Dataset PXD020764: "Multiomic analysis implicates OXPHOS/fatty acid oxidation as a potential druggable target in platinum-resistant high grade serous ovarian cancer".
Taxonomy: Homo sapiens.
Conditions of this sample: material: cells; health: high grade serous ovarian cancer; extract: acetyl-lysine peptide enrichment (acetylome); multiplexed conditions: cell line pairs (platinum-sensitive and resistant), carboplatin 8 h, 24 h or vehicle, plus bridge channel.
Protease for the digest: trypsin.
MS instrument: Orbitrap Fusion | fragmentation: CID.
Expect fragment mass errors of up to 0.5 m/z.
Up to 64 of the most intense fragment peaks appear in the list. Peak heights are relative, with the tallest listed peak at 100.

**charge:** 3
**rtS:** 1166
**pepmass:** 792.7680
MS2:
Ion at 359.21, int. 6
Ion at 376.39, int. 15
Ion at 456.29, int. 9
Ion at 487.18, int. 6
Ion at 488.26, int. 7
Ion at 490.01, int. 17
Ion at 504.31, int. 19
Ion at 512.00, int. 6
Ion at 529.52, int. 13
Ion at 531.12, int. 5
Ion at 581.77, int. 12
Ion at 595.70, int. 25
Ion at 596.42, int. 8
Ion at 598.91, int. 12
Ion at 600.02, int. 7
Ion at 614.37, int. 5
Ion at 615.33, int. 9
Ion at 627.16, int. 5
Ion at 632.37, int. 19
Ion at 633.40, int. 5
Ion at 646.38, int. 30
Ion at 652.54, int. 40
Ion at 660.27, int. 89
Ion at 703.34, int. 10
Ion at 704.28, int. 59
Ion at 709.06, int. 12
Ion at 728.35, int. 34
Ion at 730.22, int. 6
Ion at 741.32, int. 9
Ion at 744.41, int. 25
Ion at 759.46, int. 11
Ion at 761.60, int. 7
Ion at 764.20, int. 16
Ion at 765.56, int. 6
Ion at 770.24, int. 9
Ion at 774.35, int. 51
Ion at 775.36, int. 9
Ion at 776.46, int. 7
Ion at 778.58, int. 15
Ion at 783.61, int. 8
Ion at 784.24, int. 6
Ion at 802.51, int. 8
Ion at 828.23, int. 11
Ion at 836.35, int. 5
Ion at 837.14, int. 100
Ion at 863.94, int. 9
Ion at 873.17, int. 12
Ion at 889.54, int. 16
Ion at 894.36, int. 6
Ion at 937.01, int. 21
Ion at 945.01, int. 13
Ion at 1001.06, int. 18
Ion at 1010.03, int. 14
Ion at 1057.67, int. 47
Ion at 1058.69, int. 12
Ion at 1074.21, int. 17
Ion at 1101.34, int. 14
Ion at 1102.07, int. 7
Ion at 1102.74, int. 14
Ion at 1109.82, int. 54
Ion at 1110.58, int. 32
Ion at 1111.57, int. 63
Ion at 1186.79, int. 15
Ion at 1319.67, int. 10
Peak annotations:
m/z 376.39: y1
m/z 488.26: b2
m/z 504.31: y2
m/z 529.52: y7(2+)
m/z 614.37: y3-H2O
m/z 615.33: y3-NH3
m/z 632.37: y3
m/z 633.40: y3 13C
m/z 660.27: b7(2+)
m/z 704.28: b4
m/z 709.06: b8(2+)
m/z 744.41: b9(2+)
m/z 802.51: y4
m/z 837.14: y10(2+)
m/z 863.94: b11-H2O(2+)
m/z 873.17: b11(2+)
m/z 889.54: y5
m/z 894.36: y11(2+)
m/z 937.01: b12(2+)
m/z 945.01: y12(2+)
m/z 1010.03: y13(2+)
m/z 1057.67: y7
m/z 1058.69: y7 13C
m/z 1186.79: y8
m/z 1319.67: b7
Peptide call: [+229.1629]-EETDK[+229.1629]EEPASK[+42.0106]QQK[+229.1629]
Confidence: very strong, 99%
Alternative assignments: none found
Formula: C93[13C]12H173N22[15N]3O36; Error: +1.4 ppm; Bond coverage: 12 of 13; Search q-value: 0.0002; Observed mass: 2375.282 Da; Order taken from the database: K5-E6